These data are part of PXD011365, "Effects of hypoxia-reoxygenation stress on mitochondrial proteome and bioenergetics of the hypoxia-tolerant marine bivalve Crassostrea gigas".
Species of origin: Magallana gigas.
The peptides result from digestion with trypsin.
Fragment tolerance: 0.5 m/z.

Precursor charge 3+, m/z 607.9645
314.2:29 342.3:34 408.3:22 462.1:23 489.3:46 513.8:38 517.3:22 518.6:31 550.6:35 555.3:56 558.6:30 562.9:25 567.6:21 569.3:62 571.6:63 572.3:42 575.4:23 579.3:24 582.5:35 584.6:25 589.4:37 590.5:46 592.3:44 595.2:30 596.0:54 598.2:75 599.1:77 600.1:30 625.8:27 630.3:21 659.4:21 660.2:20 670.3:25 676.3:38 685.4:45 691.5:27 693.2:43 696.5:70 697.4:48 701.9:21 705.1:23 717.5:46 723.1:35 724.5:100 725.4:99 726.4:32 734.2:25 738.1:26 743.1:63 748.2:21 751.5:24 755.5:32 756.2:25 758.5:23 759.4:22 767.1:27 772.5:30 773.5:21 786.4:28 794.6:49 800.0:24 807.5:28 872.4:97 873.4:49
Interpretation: TDLEILTGGDMTEIGEK [highly likely, 90%]
PTMs: none
Molecular formula: C76H128N18O31S
Monoisotopic mass: 1820.8714 Da
Error: +0.2 ppm
Explained intensity: 12%
Backbone bonds with an ion: 7 of 16
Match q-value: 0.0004
Precursor neutral mass: 1820.872 Da
Assignments:
569.3  y11^2
685.4  b6
676.3  y6
807.5  y7
786.4  b7
625.8  y12^2
462.1  y8^2
575.4  y5
659.4  y6-NH3